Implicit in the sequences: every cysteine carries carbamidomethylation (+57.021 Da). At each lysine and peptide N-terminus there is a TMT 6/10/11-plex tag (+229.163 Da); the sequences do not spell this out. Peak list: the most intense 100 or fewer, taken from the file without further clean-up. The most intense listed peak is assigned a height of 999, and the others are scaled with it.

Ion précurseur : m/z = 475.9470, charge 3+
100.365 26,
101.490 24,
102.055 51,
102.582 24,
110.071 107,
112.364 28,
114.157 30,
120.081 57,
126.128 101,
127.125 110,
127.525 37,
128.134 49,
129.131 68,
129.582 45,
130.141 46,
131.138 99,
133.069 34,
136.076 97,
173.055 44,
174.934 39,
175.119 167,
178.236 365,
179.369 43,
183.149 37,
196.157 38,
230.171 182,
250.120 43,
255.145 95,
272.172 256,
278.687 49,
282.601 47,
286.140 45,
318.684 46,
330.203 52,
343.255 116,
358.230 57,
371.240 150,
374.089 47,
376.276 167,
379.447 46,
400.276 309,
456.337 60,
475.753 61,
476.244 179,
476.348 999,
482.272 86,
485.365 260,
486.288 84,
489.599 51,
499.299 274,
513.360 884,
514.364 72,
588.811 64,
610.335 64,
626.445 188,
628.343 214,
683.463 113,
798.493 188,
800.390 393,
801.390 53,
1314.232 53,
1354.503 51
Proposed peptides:
  LGLLGDEQVPR (99%)
Mods: only the fixed ones | Calculated monoisotopic mass: 1424.8190 Da | Error: +0.1 ppm | Share of listed intensity explained: 59% | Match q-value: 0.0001 | From protein: Saccharopine dehydrogenase (NAD(+), L-glutamate-forming) (AASS, A0ABI7W0N0) | Residues: 873-883 | Taxon: Felis catus | Observed mass: 1424.819 Da
What each peak is:
b3: 513.360
y7: 800.390
b2: 400.276
y4: 499.299
a3: 485.365
y2: 272.172
y5: 628.343
b4: 626.445
b6: 798.493
tag ion: 230.171
y1: 175.119
y3: 371.240
b1: 343.255
b5: 683.463
tag reporter: 127.125
tag reporter: 126.128
tag reporter: 131.138
y2-NH3: 255.145
y4-NH3: 482.272
b3 isotope: 514.364
tag reporter: 129.131
y5-H2O: 610.335
y7 isotope: 801.390
imm E: 102.055
tag reporter: 128.134
tag reporter: 130.141
internal-LGD: 286.140
internal-GD: 173.055

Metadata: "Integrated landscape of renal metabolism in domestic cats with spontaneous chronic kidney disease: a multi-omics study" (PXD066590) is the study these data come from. Source species: Felis catus. Conditions of this sample: material: kidney medulla. Proteolysis was carried out with trypsin. The instrument used was Orbitrap Fusion Lumos.